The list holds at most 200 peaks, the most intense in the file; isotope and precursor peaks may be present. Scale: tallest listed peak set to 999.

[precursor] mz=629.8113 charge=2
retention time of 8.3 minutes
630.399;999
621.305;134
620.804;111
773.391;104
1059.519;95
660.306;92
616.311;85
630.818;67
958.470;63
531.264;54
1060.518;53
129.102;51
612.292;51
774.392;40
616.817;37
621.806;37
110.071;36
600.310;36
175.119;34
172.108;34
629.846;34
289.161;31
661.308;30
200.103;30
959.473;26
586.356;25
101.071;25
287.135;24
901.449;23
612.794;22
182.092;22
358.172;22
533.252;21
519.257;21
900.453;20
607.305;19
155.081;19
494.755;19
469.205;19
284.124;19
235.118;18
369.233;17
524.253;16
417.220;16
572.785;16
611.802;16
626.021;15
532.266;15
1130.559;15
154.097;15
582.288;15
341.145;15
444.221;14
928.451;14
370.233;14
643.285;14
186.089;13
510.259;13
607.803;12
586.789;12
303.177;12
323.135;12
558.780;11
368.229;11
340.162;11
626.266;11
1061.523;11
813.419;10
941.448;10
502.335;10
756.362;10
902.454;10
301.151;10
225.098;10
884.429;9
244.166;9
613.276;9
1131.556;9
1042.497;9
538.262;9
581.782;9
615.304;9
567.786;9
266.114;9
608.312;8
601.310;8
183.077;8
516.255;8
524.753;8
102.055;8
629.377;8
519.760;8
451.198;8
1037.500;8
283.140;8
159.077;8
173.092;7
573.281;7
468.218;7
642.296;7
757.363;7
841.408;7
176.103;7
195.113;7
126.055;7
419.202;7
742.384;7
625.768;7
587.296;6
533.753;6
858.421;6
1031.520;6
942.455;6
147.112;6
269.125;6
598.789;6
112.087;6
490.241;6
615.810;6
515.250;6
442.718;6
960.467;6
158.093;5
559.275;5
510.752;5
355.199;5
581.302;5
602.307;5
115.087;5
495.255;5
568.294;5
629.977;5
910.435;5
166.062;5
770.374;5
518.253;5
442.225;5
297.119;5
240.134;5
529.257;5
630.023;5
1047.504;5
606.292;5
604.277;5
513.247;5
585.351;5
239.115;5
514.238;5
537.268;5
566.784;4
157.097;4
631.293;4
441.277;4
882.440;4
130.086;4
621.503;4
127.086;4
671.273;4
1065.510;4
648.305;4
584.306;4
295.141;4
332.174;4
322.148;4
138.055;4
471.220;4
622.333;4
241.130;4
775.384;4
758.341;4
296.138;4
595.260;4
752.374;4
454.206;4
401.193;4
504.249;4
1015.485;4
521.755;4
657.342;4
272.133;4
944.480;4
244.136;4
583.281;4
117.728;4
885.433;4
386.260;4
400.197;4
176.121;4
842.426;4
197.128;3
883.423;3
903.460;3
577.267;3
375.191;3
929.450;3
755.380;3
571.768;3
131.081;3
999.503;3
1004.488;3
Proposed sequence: QATGQLENNQR
Est. probability: 99%
Formula: C49H83N19O20
Calculated mass: 1257.6062 Da
Residues the ladder does not order: none
Explained peaks: [(101.071, "a1+"), (102.055, "imm. E"), (112.087, "imm. R-NH3"), (131.081, "int TG-CO"), (155.081, "int AT-H2O"), (158.093, "y1-NH3+"), (159.077, "int TG"), (172.108, "a2+"), (173.092, "int AT"), (175.119, "y1+"), (176.121, "y1+ 13C"), (182.092, "b2-H2O+"), (183.077, "b2-NH3+"), (186.089, "int GQ"), (200.103, "b2+"), (269.125, "int TGQ-H2O"), (283.140, "b3-H2O+"), (284.124, "b3-NH3+"), (287.135, "int TGQ"), (301.151, "b3+"), (303.177, "y2+"), (340.162, "b4-H2O+"), (341.145, "b4-NH3+"), (358.172, "b4+"), (400.197, "y3-NH3+"), (417.220, "y3+"), (442.225, "y7-H2O++"), (442.718, "y7-NH3++"), (468.218, "b5-H2O+"), (469.205, "b5-NH3+"), (471.220, "int LENN"), (514.238, "y4-NH3+"), (521.755, "y9-NH3++"), (531.264, "y4+"), (532.266, "y4+ 13C"), (581.302, "b6-H2O+"), (582.288, "b6-NH3+"), (620.804, "precursor-H2O++"), (621.305, "precursor-H2O++ 13C"), (621.806, "precursor-H2O++ 13C2"), (642.296, "y5-H2O+"), (643.285, "y5-NH3+"), (660.306, "y5+"), (661.308, "y5+ 13C"), (755.380, "y6-H2O+"), (756.362, "y6-NH3+"), (757.363, "y6-NH3+ 13C"), (773.391, "y6+"), (774.392, "y6+ 13C"), (884.429, "y7-NH3+"), (885.433, "y7-NH3+ 13C"), (901.449, "y7+"), (902.454, "y7+ 13C"), (903.460, "y7+ 13C2"), (941.448, "y8-NH3+"), (942.455, "y8-NH3+ 13C"), (958.470, "y8+"), (959.473, "y8+ 13C"), (1042.497, "y9-NH3+"), (1059.519, "y9+"), (1060.518, "y9+ 13C"), (1061.523, "y9+ 13C2"), (1130.559, "y10+"), (1131.556, "y10+ 13C")]

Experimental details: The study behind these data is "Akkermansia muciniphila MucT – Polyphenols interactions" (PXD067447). This one is from Akkermansia muciniphila ATCC BAA-835. Recorded for this sample: strain: MucT (ATCC BAA-835); material: cells; medium: basal medium; treatment: vehicle control; time: 21 h. The protease used was trypsin. MS instrument: Orbitrap Exploris 480 | fragmentation: HCD.